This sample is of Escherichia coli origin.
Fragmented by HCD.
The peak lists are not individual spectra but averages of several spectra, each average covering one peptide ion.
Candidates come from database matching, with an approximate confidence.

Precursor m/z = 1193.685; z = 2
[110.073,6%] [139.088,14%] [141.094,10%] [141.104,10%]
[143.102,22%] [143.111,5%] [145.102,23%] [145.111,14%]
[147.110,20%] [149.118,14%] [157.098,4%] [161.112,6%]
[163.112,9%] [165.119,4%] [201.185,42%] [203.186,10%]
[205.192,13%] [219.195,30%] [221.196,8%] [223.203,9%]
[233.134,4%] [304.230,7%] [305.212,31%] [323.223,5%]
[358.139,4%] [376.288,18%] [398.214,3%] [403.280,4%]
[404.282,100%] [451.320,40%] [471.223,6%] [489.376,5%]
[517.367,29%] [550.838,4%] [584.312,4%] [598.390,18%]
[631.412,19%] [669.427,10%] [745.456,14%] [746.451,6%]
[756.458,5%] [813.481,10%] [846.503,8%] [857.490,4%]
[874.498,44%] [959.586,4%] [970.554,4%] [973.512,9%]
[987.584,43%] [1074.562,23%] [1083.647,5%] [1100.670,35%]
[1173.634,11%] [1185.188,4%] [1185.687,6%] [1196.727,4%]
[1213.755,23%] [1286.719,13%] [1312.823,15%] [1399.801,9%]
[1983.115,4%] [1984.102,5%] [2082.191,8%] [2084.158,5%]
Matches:
1) [+304.2054]-VLNNEIILVTC[+57.0215]GSAFK[+304.2054], probability 0.99
Mods: an iTRAQ 8-plex tag on the N-terminus, carbamidomethylation on C11 and an iTRAQ 8-plex tag on K16
Elemental formula: C93[13C]14H180N26[15N]2O30S
Theoretical neutral mass: 2385.3551 Da
Matched intensity: 64%
Bond coverage: 15 of 15
Ion assignments:
mz,ion
305.212,cleaved tag
358.139,internal-NNE
376.288,a1
404.282,b1
451.320,y1
471.223,internal-LNNE
489.376,a2
517.367,b2
598.390,y2
631.412,b3
669.427,y3
745.456,b4
746.451,b4 isotope
756.458,y4
813.481,y5
846.503,a5
874.498,b5
959.586,a6
970.554,b6-NH3
973.512,y6
987.584,b6
1074.562,y7
1083.647,b7-NH3
1100.670,b7
1173.634,y8
1185.188,precursor-NH3^2
1185.687,precursor-NH3^2 isotope
1196.727,b8-NH3
1213.755,b8
1286.719,y9
1312.823,b9
1399.801,y10
1983.115,y15
1984.102,y15 isotope